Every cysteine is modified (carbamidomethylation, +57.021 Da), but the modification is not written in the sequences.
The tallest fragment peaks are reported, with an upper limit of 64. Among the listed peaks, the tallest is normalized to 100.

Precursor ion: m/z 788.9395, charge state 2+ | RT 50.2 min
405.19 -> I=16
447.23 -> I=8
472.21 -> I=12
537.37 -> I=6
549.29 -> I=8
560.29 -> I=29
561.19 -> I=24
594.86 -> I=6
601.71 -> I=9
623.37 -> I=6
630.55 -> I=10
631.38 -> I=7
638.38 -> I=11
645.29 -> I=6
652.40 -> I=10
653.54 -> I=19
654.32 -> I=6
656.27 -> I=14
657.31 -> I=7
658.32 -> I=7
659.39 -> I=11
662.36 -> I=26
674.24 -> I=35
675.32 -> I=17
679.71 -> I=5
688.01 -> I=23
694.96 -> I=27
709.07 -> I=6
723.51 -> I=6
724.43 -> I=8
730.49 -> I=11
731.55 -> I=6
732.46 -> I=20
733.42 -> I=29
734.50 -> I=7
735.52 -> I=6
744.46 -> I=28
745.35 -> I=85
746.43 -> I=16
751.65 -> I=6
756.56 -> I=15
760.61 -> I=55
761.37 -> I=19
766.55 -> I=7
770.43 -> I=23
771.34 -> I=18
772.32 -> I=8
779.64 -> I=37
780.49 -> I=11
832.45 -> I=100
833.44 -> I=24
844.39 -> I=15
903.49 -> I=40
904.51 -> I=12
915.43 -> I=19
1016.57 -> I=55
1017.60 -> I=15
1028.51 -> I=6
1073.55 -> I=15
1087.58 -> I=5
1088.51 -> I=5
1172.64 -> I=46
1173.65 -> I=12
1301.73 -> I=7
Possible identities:
* IAHNIIAVALGVEGEA (almost certain, 99%)
Elemental formula: C70H117N19O22
Precursor mass error: +1.5 ppm
Explained intensity: 65%
Bond coverage: 11 of 15
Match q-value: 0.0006
Neutral mass: 1575.864 Da
Residues the ladder does not order: A2-I5, G14-E15
Fragment assignments:
y4: 405.19
b11++: 537.37
b5: 549.29
y6: 561.19
b6-NH3: 645.29
y7-H2O: 656.27
b6: 662.36
y7: 674.24
y7 13C: 675.32
y14-H2O++: 688.01
y15++: 732.46
b7: 733.42
b7 13C: 734.50
b15++: 744.46
y8: 745.35
y8 13C: 746.43
p-H2O++: 779.64
b8: 832.45
b8 13C: 833.44
y9: 844.39
b9: 903.49
b9 13C: 904.51
y10: 915.43
b10: 1016.57
b10 13C: 1017.60
y11: 1028.51
b11: 1073.55
b12: 1172.64
b12 13C: 1173.65
b13: 1301.73

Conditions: Sample conditions: run type: standard; material: synthetic tryptic peptide pool. Instrument: Orbitrap Fusion ETD (fragmentation by CID). Fragments were measured at unit resolution, so match them within 0.5 m/z. The sample consists of synthetic peptides.